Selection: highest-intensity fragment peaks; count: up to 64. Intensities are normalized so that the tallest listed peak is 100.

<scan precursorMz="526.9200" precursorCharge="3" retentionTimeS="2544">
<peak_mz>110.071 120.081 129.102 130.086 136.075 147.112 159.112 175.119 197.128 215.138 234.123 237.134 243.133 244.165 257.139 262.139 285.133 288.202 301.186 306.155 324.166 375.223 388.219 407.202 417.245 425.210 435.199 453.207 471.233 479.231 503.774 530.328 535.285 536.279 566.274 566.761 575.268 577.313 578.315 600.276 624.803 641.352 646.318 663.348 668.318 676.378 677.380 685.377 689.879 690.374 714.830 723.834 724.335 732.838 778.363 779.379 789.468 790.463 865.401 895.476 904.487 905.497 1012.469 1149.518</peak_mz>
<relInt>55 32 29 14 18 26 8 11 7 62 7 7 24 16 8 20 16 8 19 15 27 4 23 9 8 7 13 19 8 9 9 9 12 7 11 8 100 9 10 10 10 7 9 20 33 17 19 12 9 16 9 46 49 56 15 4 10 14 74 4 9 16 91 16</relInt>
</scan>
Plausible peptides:
1) IESVHFSDQFSGPK picked at isotope +1, probability 90%
Elemental formula: C71H104N18O23
Monoisotopic mass: 1576.7522 Da
Matched intensity: 73%
Bond coverage: 13 of 13
Measured neutral mass: 1577.738 Da (M+1 peak)
Stretches of unproven order: none
Assigned peaks: 110.07: Imm-H | 120.08: Imm-F | 129.10: y1-H2O | 130.09: y1-NH3 | 147.11: y1 | 215.14: a2 | 237.13: internal VH | 243.13: b2 | 244.17: y2 | 257.14: internal HF-CO | 285.13: internal HF | 301.19: y3 | 306.16: internal SVH-H2O | 324.17: internal SVH | 388.22: y4 | 453.21: internal ESVH | 471.23: internal SVHF | 535.29: y5 | 575.27: y10²⁺ | 624.80: y11²⁺ | 646.32: y6-NH3 | 663.35: y6 | 668.32: y12²⁺ | 723.83: y13-H2O²⁺ | 724.34: y13-H2O²⁺ iso1 | 732.84: y13²⁺ | 778.36: y7 | 865.40: y8 | 1012.47: y9 | 1149.52: y10

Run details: Sample organism: Homo sapiens. The peptides come from proteins digested with trypsin. Fragmentation was done with HCD.